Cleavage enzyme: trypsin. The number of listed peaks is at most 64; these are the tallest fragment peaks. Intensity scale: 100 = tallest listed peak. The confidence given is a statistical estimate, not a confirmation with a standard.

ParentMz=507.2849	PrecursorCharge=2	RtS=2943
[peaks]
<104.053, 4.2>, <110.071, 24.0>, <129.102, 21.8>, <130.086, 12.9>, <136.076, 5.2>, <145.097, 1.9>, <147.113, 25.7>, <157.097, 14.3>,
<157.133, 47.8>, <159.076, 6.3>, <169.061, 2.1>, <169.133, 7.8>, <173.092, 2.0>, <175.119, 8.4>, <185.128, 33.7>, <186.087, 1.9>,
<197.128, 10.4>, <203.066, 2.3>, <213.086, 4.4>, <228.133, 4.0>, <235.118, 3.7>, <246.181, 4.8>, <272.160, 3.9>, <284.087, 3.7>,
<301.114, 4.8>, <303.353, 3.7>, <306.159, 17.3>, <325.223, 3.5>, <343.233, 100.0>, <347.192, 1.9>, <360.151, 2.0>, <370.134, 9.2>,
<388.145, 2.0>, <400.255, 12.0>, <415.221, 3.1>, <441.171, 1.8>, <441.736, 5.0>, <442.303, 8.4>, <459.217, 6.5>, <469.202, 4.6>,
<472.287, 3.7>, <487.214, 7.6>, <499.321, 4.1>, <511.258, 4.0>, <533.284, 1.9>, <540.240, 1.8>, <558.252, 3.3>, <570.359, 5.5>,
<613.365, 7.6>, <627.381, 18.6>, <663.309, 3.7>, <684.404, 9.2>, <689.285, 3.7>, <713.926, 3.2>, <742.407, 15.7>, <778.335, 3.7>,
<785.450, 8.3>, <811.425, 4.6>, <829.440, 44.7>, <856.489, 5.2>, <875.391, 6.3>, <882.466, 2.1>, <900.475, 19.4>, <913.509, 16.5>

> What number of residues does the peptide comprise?
11 residues.

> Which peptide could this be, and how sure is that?
1. IASN(+0.98)GGAVPVK (confidence 99%)

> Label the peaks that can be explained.
147.113 is y1; 246.181 is y2; 343.233 is y3; 442.303 is y4; 570.359 is y6; 627.381 is y7; 742.407 is y8; 829.440 is y9; 415.221 is y9++; 900.475 is y10; 185.128 is b2; 272.160 is b3; 129.102 is y1-H2O; 130.086 is y1-NH3; 325.223 is y3-H2O; 811.425 is y9-H2O; 882.466 is y10-H2O; 441.736 is y10-H2O++; 157.133 is a2; 159.076 is internal AS; 169.133 is internal VP-CO; 186.087 is internal GGA; 197.128 is internal VP; 203.066 is internal SN(+0.98); 228.133 is internal GAV; 301.114 is internal N(+0.98)GGA

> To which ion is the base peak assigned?
Ion y3 is the peak at m/z 343.233: the last 3 residues (PVK), charge 1+.

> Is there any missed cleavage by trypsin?
Count: 0.